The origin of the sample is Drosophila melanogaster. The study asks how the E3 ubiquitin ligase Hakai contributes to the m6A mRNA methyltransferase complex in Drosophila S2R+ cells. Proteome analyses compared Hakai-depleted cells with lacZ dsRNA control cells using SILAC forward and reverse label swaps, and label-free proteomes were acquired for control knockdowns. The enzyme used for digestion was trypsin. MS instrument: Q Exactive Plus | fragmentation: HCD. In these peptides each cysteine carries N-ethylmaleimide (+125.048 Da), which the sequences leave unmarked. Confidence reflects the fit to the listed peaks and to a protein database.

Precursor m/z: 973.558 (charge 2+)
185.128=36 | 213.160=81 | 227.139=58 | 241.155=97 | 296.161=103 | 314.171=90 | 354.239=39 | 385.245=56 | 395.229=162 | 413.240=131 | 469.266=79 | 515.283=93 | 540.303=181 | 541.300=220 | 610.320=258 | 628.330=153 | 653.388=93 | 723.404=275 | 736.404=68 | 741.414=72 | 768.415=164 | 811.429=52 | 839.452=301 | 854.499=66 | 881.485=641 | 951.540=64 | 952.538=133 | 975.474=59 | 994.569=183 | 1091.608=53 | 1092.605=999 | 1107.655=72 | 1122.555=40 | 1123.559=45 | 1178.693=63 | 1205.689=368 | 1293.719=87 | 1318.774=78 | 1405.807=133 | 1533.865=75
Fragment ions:
881.485,y8
994.569,y9
1107.655,y10
1178.693,y11
1293.719,y12
241.155,b2
354.239,b3
469.266,b4
540.303,b5
653.388,b6
768.415,b7
839.452,b8
952.538,b9
213.160,a2
413.240,int LIDA
Candidates, best first: {"[+26.0157]-TLIDALDAILPPARPTDK": "very likely"}
Mods: an acetaldehyde adduct on the N-terminus | Monoisotopic mass: 1945.0884 Da | Share of listed intensity explained: 39% | Backbone bonds with an ion: 9 of 17 | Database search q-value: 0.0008 | From protein: Elongation factor 1-alpha 1 (eEF1alpha1, P08736) | Position in protein: 227-244 | Protein's organism: Drosophila melanogaster | Residues whose order the peaks leave open: T1-L2, P11-K18